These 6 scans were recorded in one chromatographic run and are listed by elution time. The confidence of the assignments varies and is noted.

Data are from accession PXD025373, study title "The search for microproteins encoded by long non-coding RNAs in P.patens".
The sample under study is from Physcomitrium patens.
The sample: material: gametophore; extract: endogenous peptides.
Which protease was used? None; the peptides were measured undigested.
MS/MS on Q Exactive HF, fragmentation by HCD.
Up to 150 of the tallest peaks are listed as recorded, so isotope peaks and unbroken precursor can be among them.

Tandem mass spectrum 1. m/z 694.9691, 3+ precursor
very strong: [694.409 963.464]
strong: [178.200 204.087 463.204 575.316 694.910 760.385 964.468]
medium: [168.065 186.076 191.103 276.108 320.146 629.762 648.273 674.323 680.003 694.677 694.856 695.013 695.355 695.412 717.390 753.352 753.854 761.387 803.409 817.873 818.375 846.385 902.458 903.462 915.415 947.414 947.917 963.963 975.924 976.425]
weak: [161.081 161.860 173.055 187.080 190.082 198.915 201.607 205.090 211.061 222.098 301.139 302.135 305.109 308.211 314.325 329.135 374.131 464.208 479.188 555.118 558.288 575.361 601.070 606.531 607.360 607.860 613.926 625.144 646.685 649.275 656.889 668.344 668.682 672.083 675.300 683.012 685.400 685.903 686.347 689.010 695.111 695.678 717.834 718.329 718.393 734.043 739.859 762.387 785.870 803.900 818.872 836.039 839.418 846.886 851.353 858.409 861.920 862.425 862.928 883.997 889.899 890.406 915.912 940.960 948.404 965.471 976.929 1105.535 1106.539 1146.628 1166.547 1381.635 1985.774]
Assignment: AERMAGGRAAM(ox)QTSAEGSDGN
Confidence: 0.55
Alternatives: AERM(ox)AGGRAAMQTSAEGSDGN (0.35)
Organism: Physcomitrium patens
What each peak is (best match): 190.082 y(2) +GN, 305.109 y(3) +D, 674.323 b(13) 2+, 717.834 b(14) 2+ +S, 753.352 b(15) 2+ +A, 817.873 b(16) 2+ +E, 846.385 b(17) 2+ +G, 889.899 b(18) 2+ +S, 947.414 b(19) 2+ +D, 975.924 b(20) 2+ +G, 173.055 y(2)-NH3, 374.131 y(4)-H2O, 753.854 b(15) 2+ 13C, 818.375 b(16) 2+ 13C, 818.872 b(16) 2+ 13C2, 846.886 b(17) 2+ 13C, 890.406 b(18) 2+ 13C, 947.917 b(19) 2+ 13C, 976.425 b(20) 2+ 13C, 976.929 b(20) 2+ 13C2

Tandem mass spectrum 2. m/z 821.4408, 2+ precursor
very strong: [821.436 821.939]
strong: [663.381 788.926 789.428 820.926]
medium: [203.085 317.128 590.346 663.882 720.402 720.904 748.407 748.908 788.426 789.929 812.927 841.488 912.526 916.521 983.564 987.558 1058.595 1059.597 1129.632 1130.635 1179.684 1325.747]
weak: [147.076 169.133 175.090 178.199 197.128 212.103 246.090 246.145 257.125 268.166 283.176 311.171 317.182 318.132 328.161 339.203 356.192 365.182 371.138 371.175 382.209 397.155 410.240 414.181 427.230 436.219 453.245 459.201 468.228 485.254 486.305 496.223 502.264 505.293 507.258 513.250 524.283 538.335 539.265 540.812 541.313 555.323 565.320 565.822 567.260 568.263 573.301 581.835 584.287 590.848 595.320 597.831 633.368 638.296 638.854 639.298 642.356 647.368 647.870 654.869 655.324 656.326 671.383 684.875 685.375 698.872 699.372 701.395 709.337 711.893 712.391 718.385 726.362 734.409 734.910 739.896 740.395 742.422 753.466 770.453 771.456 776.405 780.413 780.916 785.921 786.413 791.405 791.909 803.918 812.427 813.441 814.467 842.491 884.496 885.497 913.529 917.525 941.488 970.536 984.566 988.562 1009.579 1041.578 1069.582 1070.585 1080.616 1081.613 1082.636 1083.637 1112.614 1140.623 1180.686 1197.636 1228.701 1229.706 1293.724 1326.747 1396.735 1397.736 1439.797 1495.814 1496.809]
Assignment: AMNPVAAAKSKAGQAVQ
Confidence: 0.99
Alternatives: n/a
Chemical formula: C69H120N22O22S
Organism: Physcomitrium patens
Stretches of unproven order: none
What each peak is: 147.076 y(1) +Q, 246.145 y(2) +V, 317.182 y(3) +A, 502.264 y(5) +GQ, 573.301 y(6) +A, 701.395 y(7) +K, 788.426 y(8) +S, 916.521 y(9) +K, 987.558 y(10) +A, 1058.595 y(11) +A, 1129.632 y(12) +A, 565.320 y(12) 2+, 1228.701 y(13) +V, 1325.747 y(14) +P, 663.381 y(14) 2+, 1439.797 y(15) +N, 720.402 y(15) 2+, 785.921 y(16) 2+ +M, 203.085 b(2) +AM, 317.128 b(3) +N, 414.181 b(4) +P, 513.250 b(5) +V, 584.287 b(6) +A, 655.324 b(7) +A, 726.362 b(8) +A, 941.488 b(10) +KS, 1069.582 b(11) +K, 1140.623 b(12) +A, 1197.636 b(13) +G, 1396.735 b(15) +QA, 698.872 b(15) 2+, 1495.814 b(16) +V, 748.407 b(16) 2+, 427.230 y(4)-H2O, 970.536 y(10)-NH3, 1041.578 y(11)-NH3, 1112.614 y(12)-NH3, 654.869 y(14)-NH3 2+, 711.893 y(15)-NH3 2+, 397.155 b(4)-NH3, 496.223 b(5)-NH3, 567.260 b(6)-NH3, 638.296 b(7)-NH3, 709.337 b(8)-NH3, 739.896 b(16)-NH3 2+, 175.090 a(2), 485.254 a(5), 812.927 parent-NH3 2+, 821.436 parent 2+, 169.133 int PV-CO, 197.128 int PV, 212.103 int NP, 246.090 int MN, 257.125 int AGQ, 268.166 int PVA, 311.171 int NPV, 328.161 int AGQA, 339.203 int PVAA, 356.192 int GQAV, 382.209 int NPVA, 410.240 int PVAAA, 538.335 int PVAAAK, 318.132 b(3) 13C, 565.822 y(12) 2+ 13C, 568.263 b(6)-NH3 13C, 639.298 b(7)-NH3 13C, 656.326 b(7) 13C, 663.882 y(14) 2+ 13C, 699.372 b(15) 2+ 13C, 712.391 y(15)-NH3 2+ 13C, 720.904 y(15) 2+ 13C, 740.395 b(16)-NH3 2+ 13C, 748.908 b(16) 2+ 13C, 821.939 parent 2+ 13C, 917.525 y(9) 13C, 988.562 y(10) 13C, 1059.597 y(11) 13C, 1070.585 b(11) 13C, 1130.635 y(12) 13C, 1229.706 y(13) 13C, 1326.747 y(14) 13C, 1397.736 b(15) 13C, 1496.809 b(16) 13C

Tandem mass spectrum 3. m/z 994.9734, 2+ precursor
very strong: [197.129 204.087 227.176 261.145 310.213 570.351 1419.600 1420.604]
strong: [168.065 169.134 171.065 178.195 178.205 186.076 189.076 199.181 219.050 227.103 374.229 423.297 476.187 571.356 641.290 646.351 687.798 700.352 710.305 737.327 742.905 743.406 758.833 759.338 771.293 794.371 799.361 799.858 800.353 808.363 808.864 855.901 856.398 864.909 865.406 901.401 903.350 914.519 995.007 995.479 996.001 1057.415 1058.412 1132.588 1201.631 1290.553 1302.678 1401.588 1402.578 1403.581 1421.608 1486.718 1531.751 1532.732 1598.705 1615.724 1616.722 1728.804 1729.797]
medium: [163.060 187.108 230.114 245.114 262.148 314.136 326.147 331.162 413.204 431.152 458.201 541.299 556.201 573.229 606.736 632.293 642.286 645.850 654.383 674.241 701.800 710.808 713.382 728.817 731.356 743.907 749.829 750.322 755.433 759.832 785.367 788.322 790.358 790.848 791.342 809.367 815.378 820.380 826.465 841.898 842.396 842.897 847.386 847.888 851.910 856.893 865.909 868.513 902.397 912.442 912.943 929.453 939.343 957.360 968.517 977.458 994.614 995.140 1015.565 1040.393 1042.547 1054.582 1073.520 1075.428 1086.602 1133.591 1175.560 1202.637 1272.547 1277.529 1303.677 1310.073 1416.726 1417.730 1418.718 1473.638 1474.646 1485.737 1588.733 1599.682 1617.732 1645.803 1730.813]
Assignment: AASNNDNTDATKSEPVILE
Confidence: 0.99
Alternatives: n/a
Chemical formula: C81H133N23O35
Organism: Physcomitrium patens
Stretches of unproven order: A1-S3, K12-S13, L18-E19
What each peak is: 261.145 y(2) +LE, 374.229 y(3) +I, 570.351 y(5) +PV, 914.519 y(8) +KSE, 1015.565 y(9) +T, 1086.602 y(10) +A, 1201.631 y(11) +D, 1302.678 y(12) +T, 1416.726 y(13) +N, 1531.751 y(14) +D, 1645.803 y(15) +N, 230.114 b(3) +AAS, 458.201 b(5) +NN, 573.229 b(6) +D, 788.322 b(8) +NT, 903.350 b(9) +D, 1075.428 b(11) +AT, 1290.553 b(13) +KS, 1419.600 b(14) +E, 710.305 b(14) 2+, 758.833 b(15) 2+ +P, 1615.724 b(16) +V, 808.363 b(16) 2+, 1728.804 b(17) +I, 864.909 b(17) 2+, 700.352 y(13)-NH3 2+, 326.147 b(4)-H2O, 556.201 b(6)-NH3, 771.293 b(8)-NH3, 957.360 b(10)-NH3, 1057.415 b(11)-H2O, 1058.412 b(11)-NH3, 1272.547 b(13)-H2O, 1401.588 b(14)-H2O, 1402.578 b(14)-NH3, 701.800 b(14)-NH3 2+, 749.829 b(15)-H2O 2+, 750.322 b(15)-NH3 2+, 1598.705 b(16)-NH3, 799.361 b(16)-H2O 2+, 799.858 b(16)-NH3 2+, 855.901 b(17)-H2O 2+, 856.398 b(17)-NH3 2+, 912.442 b(18)-H2O 2+, 912.943 b(18)-NH3 2+, 169.134 int PV-CO, 197.129 int PV, 199.181 int IL-CO, 227.103 int EP, 227.176 int IL, 310.213 int PVI, 314.136 int SEP, 413.204 int SEPV, 423.297 int PVIL, 431.152 int SNND, 262.148 y(2) 13C, 571.356 y(5) 13C, 710.808 b(14) 2+ 13C, 759.338 b(15) 2+ 13C, 759.832 b(15) 2+ 13C2, 800.353 b(16)-NH3 2+ 13C, 808.864 b(16) 2+ 13C, 809.367 b(16) 2+ 13C2, 856.893 b(17)-NH3 2+ 13C, 865.406 b(17) 2+ 13C, 865.909 b(17) 2+ 13C2, 1202.637 y(11) 13C, 1303.677 y(12) 13C, 1403.581 b(14)-NH3 13C, 1417.730 y(13) 13C, 1420.604 b(14) 13C, 1421.608 b(14) 13C2, 1616.722 b(16) 13C, 1617.732 b(16) 13C2, 1729.797 b(17) 13C, 1730.813 b(17) 13C2

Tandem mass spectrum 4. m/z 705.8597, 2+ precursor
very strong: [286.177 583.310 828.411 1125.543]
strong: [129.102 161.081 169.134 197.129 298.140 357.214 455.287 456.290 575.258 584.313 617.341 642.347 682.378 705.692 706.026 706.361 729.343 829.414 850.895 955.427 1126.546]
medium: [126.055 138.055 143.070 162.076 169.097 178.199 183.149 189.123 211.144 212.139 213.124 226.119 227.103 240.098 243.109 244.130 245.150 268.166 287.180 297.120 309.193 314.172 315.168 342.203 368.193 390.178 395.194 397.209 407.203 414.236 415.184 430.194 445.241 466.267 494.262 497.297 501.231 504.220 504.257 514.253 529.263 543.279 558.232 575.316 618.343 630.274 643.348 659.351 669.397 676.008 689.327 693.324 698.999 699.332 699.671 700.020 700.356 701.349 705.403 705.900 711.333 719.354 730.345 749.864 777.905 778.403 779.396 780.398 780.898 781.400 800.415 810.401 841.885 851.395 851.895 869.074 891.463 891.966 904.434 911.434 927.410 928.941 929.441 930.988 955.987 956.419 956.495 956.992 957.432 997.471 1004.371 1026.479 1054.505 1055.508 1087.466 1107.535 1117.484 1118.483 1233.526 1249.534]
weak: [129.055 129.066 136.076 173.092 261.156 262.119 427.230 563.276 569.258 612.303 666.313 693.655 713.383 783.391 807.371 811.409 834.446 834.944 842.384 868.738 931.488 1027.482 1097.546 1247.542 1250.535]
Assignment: DAKDAEVVPEAPVA
Confidence: 0.98
Alternatives: n/a
Chemical formula: C61H99N15O23
Organism: Physcomitrium patens
Stretches of unproven order: D1-K3, P9-E10, V13-A14
What each peak is: 189.123 y(2) +VA, 286.177 y(3) +P, 357.214 y(4) +A, 583.310 y(6) +PE, 682.378 y(7) +V, 315.168 b(3) +DAK, 430.194 b(4) +D, 501.231 b(5) +A, 630.274 b(6) +E, 729.343 b(7) +V, 828.411 b(8) +V, 1054.505 b(10) +PE, 1125.543 b(11) +A, 563.276 b(11) 2+, 268.166 y(3)-H2O, 298.140 b(3)-NH3, 711.333 b(7)-H2O, 810.401 b(8)-H2O, 1107.535 b(11)-H2O, 701.349 a(7), 800.415 a(8), 1097.546 a(11), 395.194 int PEAP, 397.209 int VPEA, 415.184 int DAEV, 494.262 int PEAPV, 287.180 y(3) 13C, 584.313 y(6) 13C, 730.345 b(7) 13C, 811.409 b(8)-H2O 13C, 829.414 b(8) 13C, 1055.508 b(10) 13C, 1126.546 b(11) 13C

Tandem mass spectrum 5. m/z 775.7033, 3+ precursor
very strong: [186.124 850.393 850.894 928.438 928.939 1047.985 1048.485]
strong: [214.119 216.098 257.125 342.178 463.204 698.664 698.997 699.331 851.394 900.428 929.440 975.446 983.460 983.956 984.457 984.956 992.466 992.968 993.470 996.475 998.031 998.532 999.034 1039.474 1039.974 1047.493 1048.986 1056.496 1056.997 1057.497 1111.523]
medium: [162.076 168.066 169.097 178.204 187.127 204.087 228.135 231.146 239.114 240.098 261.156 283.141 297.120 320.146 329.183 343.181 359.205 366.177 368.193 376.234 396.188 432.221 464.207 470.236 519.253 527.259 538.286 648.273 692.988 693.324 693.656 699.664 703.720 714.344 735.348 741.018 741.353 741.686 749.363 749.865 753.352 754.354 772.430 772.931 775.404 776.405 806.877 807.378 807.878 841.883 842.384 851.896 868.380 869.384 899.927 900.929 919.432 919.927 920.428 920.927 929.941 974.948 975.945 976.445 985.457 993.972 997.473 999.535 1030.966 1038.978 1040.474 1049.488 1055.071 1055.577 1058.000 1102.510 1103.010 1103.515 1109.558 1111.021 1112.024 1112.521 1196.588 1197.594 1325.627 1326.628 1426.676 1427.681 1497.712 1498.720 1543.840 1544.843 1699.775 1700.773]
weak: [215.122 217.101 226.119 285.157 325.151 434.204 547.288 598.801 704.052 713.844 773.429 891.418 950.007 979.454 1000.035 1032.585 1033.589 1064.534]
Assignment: NVQQGVSDATESIKDSFSGNKN
Confidence: 0.99
Alternatives: n/a
Chemical formula: C95H153N29O39
Organism: Physcomitrium patens
Stretches of unproven order: N1-V2, S16-F17, G19-N20, K21-N22
What each peak is: 261.156 y(2) +KN, 432.221 y(4) +GN, 519.253 y(5) +S, 753.352 y(7) +SF, 868.380 y(8) +D, 996.475 y(9) +K, 1109.558 y(10) +I, 1196.588 y(11) +S, 598.801 y(11) 2+, 1325.627 y(12) +E, 1426.676 y(13) +T, 713.844 y(13) 2+, 1497.712 y(14) +A, 749.363 y(14) 2+, 806.877 y(15) 2+ +D, 1699.775 y(16) +S, 850.393 y(16) 2+, 899.927 y(17) 2+ +V, 928.438 y(18) 2+ +G, 992.466 y(19) 2+ +Q, 1056.496 y(20) 2+ +Q, 214.119 b(2) +NV, 342.178 b(3) +Q, 470.236 b(4) +Q, 527.259 b(5) +G, 735.348 y(7)-H2O, 979.454 y(9)-NH3, 841.883 y(16)-NH3 2+, 891.418 y(17)-NH3 2+, 919.432 y(18)-H2O 2+, 919.927 y(18)-NH3 2+, 983.956 y(19)-NH3 2+, 1047.493 y(20)-H2O 2+, 1047.985 y(20)-NH3 2+, 325.151 b(3)-NH3, 186.124 a(2), 228.135 int VQ, 257.125 int QQ, 285.157 int QGV, 187.127 a(2) 13C, 215.122 b(2) 13C, 343.181 b(3) 13C, 714.344 y(13) 2+ 13C, 749.865 y(14) 2+ 13C, 754.354 y(7) 13C, 807.378 y(15) 2+ 13C, 807.878 y(15) 2+ 13C2, 842.384 y(16)-NH3 2+ 13C, 850.894 y(16) 2+ 13C, 851.394 y(16) 2+ 13C2, 851.896 y(16) 2+ 13C3, 869.384 y(8) 13C, 900.428 y(17) 2+ 13C, 900.929 y(17) 2+ 13C2, 920.428 y(18)-NH3 2+ 13C, 920.927 y(18)-NH3 2+ 13C2, 928.939 y(18) 2+ 13C, 929.440 y(18) 2+ 13C2, 929.941 y(18) 2+ 13C3, 984.457 y(19)-NH3 2+ 13C, 984.956 y(19)-NH3 2+ 13C2, 985.457 y(19)-NH3 2+ 13C3, 992.968 y(19) 2+ 13C, 993.470 y(19) 2+ 13C2, 993.972 y(19) 2+ 13C3, 997.473 y(9) 13C, 1048.485 y(20)-NH3 2+ 13C, 1048.986 y(20)-NH3 2+ 13C2, 1049.488 y(20)-NH3 2+ 13C3, 1056.997 y(20) 2+ 13C, 1057.497 y(20) 2+ 13C2, 1058.000 y(20) 2+ 13C3, 1197.594 y(11) 13C, 1326.628 y(12) 13C, 1427.681 y(13) 13C, 1498.720 y(14) 13C, 1700.773 y(16) 13C

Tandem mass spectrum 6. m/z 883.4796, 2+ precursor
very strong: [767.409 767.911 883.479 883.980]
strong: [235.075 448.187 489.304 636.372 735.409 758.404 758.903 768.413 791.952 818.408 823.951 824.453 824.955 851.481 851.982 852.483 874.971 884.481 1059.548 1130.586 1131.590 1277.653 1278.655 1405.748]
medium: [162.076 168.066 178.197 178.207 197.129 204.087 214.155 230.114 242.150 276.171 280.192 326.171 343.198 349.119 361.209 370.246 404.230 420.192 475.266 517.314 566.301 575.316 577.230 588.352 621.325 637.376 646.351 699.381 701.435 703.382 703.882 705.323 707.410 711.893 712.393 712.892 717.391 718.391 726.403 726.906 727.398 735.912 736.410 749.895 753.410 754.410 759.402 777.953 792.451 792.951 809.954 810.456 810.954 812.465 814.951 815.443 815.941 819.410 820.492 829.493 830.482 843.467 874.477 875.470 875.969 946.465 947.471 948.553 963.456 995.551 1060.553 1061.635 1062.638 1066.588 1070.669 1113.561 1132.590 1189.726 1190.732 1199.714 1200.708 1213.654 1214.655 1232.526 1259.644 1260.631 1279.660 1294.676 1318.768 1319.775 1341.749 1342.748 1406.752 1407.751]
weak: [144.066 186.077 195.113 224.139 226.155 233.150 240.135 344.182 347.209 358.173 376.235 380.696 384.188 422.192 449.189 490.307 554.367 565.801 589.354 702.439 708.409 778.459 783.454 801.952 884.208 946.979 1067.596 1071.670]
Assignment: M(ox)SNVEKIQLAFKQIT
Confidence: 0.99
Alternatives: n/a
Chemical formula: C78H132N20O24S
Organism: Physcomitrium patens
Stretches of unproven order: none
What each peak is: 233.150 y(2) +IT, 361.209 y(3) +Q, 489.304 y(4) +K, 636.372 y(5) +F, 707.410 y(6) +A, 820.492 y(7) +L, 948.553 y(8) +Q, 1061.635 y(9) +I, 1189.726 y(10) +K, 1318.768 y(11) +E, 809.954 y(14) 2+ +SNV, 235.075 b(2) +M(ox)S, 349.119 b(3) +N, 448.187 b(4) +V, 577.230 b(5) +E, 705.323 b(6) +K, 818.408 b(7) +I, 946.465 b(8) +Q, 1059.548 b(9) +L, 1130.586 b(10) +A, 565.801 b(10) 2+, 1277.653 b(11) +F, 1405.748 b(12) +K, 703.382 b(12) 2+, 767.409 b(13) 2+ +Q, 823.951 b(14) 2+ +I, 343.198 y(3)-H2O, 344.182 y(3)-NH3, 384.188 b(4)-CH4SO, 754.410 b(7)-CH4SO, 995.551 b(9)-CH4SO, 1066.588 b(10)-CH4SO, 1113.561 b(10)-NH3, 1213.654 b(11)-CH4SO, 1259.644 b(11)-H2O, 1260.631 b(11)-NH3, 1341.749 b(12)-CH4SO, 758.404 b(13)-H2O 2+, 758.903 b(13)-NH3 2+, 814.951 b(14)-H2O 2+, 815.443 b(14)-NH3 2+, 420.192 a(4), 851.481 parent-CH4SO 2+, 874.477 parent-H2O 2+, 874.971 parent-NH3 2+, 883.479 parent 2+, 214.155 int IQ-CO, 242.150 int IQ, 276.171 int FK, 347.209 int AFK, 370.246 int KIQ, 404.230 int FKQ, 475.266 int AFKQ, 517.314 int FKQI, 449.189 b(4) 13C, 490.307 y(4) 13C, 566.301 b(10) 2+ 13C, 637.376 y(5) 13C, 703.882 b(12) 2+ 13C, 708.409 y(6) 13C, 759.402 b(13)-NH3 2+ 13C, 767.911 b(13) 2+ 13C, 768.413 b(13) 2+ 13C2, 810.456 y(14) 2+ 13C, 810.954 y(14) 2+ 13C2, 815.941 b(14)-NH3 2+ 13C, 819.410 b(7) 13C, 824.453 b(14) 2+ 13C, 824.955 b(14) 2+ 13C2, 851.982 parent-CH4SO 2+ 13C, 852.483 parent-CH4SO 2+ 13C2, 875.470 parent-NH3 2+ 13C, 875.969 parent-NH3 2+ 13C2, 883.980 parent 2+ 13C, 884.481 parent 2+ 13C2, 947.471 b(8) 13C, 1060.553 b(9) 13C, 1062.638 y(9) 13C, 1067.596 b(10)-CH4SO 13C, 1131.590 b(10) 13C, 1132.590 b(10) 13C2, 1190.732 y(10) 13C, 1214.655 b(11)-CH4SO 13C, 1278.655 b(11) 13C, 1279.660 b(11) 13C2, 1319.775 y(11) 13C, 1342.748 b(12)-CH4SO 13C, 1406.752 b(12) 13C, 1407.751 b(12) 13C2